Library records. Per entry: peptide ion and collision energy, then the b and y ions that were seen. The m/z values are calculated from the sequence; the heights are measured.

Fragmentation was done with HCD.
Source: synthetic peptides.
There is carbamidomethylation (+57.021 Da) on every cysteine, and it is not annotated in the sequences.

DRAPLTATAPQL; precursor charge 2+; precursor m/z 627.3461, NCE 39
132.102 = 6 y1
260.160 = 21 y2
272.135 = 12 b2
327.682 = 6 b6(2+)
343.172 = 12 b3
357.213 = 100 y3
363.201 = 3 b7(2+)
413.725 = 3 b8(2+)
428.250 = 6 y4
553.309 = 21 b5
654.357 = 18 b6
725.394 = 17 b7
826.442 = 38 b8
897.479 = 56 b9
1122.590 = 1 b11

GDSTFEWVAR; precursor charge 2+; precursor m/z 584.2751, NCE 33
173.056 = 12 b2
175.119 = 28 y1
246.156 = 19 y2
260.088 = 4 b3
345.224 = 24 y3
361.135 = 2 b4
454.735 = 2 y7(2+)
531.304 = 65 y4
660.346 = 84 y5
807.415 = 100 y6
908.462 = 25 y7
995.495 = 16 y8

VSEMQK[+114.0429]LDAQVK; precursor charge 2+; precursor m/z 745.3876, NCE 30
147.113 = 31 y1
187.108 = 21 b2
246.181 = 38 y2
316.150 = 45 b3
374.240 = 16 y3
445.277 = 58 y4
447.191 = 12 b4
458.267 = 3 y7(2+)
522.296 = 15 y8(2+)
560.304 = 67 y5
575.249 = 14 b5
587.816 = 48 y9(2+)
622.801 = 4 b10(2+)
652.337 = 21 y10(2+)
673.388 = 94 y6
695.853 = 58 y11(2+)
817.387 = 16 b6
915.526 = 100 y7
930.471 = 13 b7
1043.584 = 49 y8
1045.498 = 8 b8
1116.535 = 6 b9
1174.625 = 39 y9
1244.594 = 9 b10
1303.667 = 10 y10
1343.662 = 5 b11
1390.699 = 8 y11

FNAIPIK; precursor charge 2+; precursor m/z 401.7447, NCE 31
147.113 = 32 y1
260.197 = 9 y2
262.119 = 21 b2
333.156 = 15 b3
357.250 = 100 y3
470.334 = 8 y4
541.371 = 15 y5
655.414 = 21 y6

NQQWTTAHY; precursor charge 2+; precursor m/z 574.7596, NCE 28
182.081 = 5 y1
243.109 = 69 b2
319.140 = 43 y2
371.167 = 37 b3
389.680 = 2 y6(2+)
390.177 = 17 y3
453.709 = 2 y7(2+)
484.223 = 2 b8(2+)
491.225 = 34 y4
517.738 = 6 y8(2+)
557.247 = 39 b4
592.273 = 59 y5
658.294 = 2 b5
778.352 = 100 y6
830.379 = 1 b7
906.410 = 66 y7

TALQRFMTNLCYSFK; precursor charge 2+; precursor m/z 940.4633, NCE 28
147.113 = 46 y1
173.092 = 15 b2
286.176 = 7 b3
294.181 = 78 y2
381.213 = 100 y3
544.277 = 60 y4
570.336 = 15 b5
588.813 = 32 b10(2+)
668.829 = 25 b11(2+)
704.307 = 62 y5
717.404 = 12 b6
750.360 = 7 b12(2+)
793.876 = 17 b13(2+)
797.879 = 10 y12(2+)
817.391 = 22 y6
848.445 = 41 b7
854.421 = 22 y13(2+)
867.411 = 11 b14(2+)
889.939 = 11 y14(2+)
949.492 = 32 b8
1032.482 = 33 y8
1063.535 = 37 b9
1163.522 = 15 y9
1176.619 = 64 b10
1310.591 = 16 y10
1336.650 = 65 b11
1499.713 = 51 b12
1586.745 = 58 b13
1733.814 = 44 b14